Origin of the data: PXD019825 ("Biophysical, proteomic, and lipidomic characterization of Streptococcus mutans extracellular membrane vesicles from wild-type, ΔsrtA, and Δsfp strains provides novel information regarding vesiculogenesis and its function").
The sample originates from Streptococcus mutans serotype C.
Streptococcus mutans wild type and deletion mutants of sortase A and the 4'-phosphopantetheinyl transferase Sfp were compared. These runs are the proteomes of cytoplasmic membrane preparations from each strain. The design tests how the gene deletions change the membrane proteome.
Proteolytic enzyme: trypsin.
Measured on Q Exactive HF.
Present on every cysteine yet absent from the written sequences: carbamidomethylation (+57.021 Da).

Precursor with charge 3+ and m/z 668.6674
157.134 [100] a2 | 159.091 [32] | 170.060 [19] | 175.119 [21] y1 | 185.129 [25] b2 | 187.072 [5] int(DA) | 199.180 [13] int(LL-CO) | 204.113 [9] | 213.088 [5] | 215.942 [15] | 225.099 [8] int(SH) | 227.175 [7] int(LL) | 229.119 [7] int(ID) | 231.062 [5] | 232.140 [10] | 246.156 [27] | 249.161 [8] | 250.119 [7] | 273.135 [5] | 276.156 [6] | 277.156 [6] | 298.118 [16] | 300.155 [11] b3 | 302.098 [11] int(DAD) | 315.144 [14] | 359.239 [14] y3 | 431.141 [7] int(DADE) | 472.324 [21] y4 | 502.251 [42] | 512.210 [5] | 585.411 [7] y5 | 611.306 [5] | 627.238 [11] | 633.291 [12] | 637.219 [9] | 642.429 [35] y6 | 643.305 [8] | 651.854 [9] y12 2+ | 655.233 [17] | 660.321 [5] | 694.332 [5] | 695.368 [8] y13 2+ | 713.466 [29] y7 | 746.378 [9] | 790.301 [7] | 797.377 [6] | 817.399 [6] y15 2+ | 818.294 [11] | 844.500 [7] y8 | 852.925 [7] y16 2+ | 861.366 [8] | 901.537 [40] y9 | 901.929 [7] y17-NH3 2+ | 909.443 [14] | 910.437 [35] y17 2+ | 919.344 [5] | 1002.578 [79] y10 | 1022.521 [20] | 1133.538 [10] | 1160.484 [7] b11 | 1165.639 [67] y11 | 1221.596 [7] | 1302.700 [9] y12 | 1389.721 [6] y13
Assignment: AIDADESHYTGMAGLLALR
Posterior probability: 0.99
Elemental formula: C86H138N24O29S
Calculated mass: 2002.9782 Da
Intensity explained: 60%
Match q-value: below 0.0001
Source protein: Aminotransferase (IGS65_007805, A0AAX1K1Z3)
Taxon: Streptococcus mutans
Residues the ladder does not order: A1-I2, D5-E6, A17-L18
Likely also present: WQLYLMPEEK, 2+, precursor 668.84. Ions: y2 at 276.156 | b2 at 315.144 | y4 at 502.251 | y5 at 633.291 | y6 at 746.378 | y7 at 909.443 | y8 at 1022.521